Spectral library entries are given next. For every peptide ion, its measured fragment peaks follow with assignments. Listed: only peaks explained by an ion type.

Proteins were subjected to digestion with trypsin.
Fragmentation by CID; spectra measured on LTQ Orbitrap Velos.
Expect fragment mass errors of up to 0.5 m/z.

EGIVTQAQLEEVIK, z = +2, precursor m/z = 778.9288
[300.1, 7] "b3"
[359.3, 8] "y3"
[381.2, 6] "b4-18"
[399.2, 7] "b4"
[482.2, 9] "b5-18"
[488.3, 20] "y4"
[579.9, 11] "y10(2+)"
[610.4, 9] "b6-18"
[617.4, 21] "y5"
[628.3, 10] "b6"
[629.5, 16] "y11(2+)"
[681.4, 22] "b7-18"
[699.2, 10] "b7"
[730.5, 22] "y6"
[770.0, 13] "prec-18(2+)"
[809.4, 6] "b8-18"
[827.4, 6] "b8"
[858.5, 34] "y7"
[859.5, 14] "y7 M+1"
[922.5, 11] "b9-18"
[929.6, 71] "y8"
[930.6, 20] "y8 M+1"
[940.5, 12] "b9"
[1040.6, 6] "y9-17"
[1057.6, 45] "y9"
[1058.6, 15] "y9 M+1"
[1069.6, 11] "b10"
[1070.5, 6] "b10 M+1"
[1141.7, 6] "y10-17"
[1158.7, 100] "y10"
[1159.7, 26] "y10 M+1"
[1198.6, 7] "b11"
[1257.7, 27] "y11"
[1258.7, 9] "y11 M+1"
[1279.7, 9] "b12-18"
[1297.8, 7] "b12"
[1392.7, 9] "b13-18"
[1410.8, 11] "b13"
[1411.8, 8] "b13 M+1"
ID confidence: confident

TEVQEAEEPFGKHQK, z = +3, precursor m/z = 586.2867
[203.0, 3] "a2"
[231.0, 7] "b2"
[485.8, 3] "y8(2+)"
[509.7, 5] "y13(3+)"
[550.4, 2] "y9(2+)"
[650.5, 14] "y11(2+)"
[714.6, 31] "y12(2+)"
[755.1, 6] "y13-18(2+)"
[764.1, 100] "y13(2+)"
[828.4, 2] "y14(2+)"
ID confidence: confident

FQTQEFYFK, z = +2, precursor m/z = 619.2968
[259.0, 4] "b2-17"
[276.1, 11] "b2"
[294.2, 2] "y2"
[457.2, 5] "y3"
[536.9, 3] "y8-18(2+)"
[545.8, 3] "y8(2+)"
[604.3, 5] "y4"
[605.3, 1] "y4 M+1"
[610.4, 100] "prec-18(2+)"
[733.3, 4] "y5"
[734.4, 1] "y5 M+1"
[781.4, 3] "b6"
[861.4, 8] "y6"
[862.4, 3] "y6 M+1"
[962.4, 51] "y7"
[963.5, 14] "y7 M+1"
[1091.5, 2] "b8"
ID confidence: confident

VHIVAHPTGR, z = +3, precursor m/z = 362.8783
[175.2, 4] "y1"
[215.7, 23] "y4(2+)"
[237.1, 27] "b2"
[284.2, 9] "y5(2+)"
[329.7, 53] "b6(2+)"
[333.2, 5] "y3"
[357.1, 11] "prec-18(3+)"
[425.9, 100] "y8(2+)"
[430.3, 24] "y4"
[431.5, 5] "y4 M+1"
[494.4, 9] "y9(2+)"
[657.5, 5] "b6"
ID confidence: confident

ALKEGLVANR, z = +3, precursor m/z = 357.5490
[175.1, 11] "y1"
[185.1, 8] "b2"
[230.2, 37] "y4(2+)"
[289.1, 13] "y2"
[313.2, 6] "b3"
[342.3, 63] "y3-18"
[443.8, 100] "y8(2+)"
[459.3, 26] "y4"
[460.3, 4] "y4 M+1"
[500.4, 13] "y9(2+)"
[612.3, 38] "b6"
[613.4, 7] "b6 M+1"
[711.4, 4] "b7"
ID confidence: confident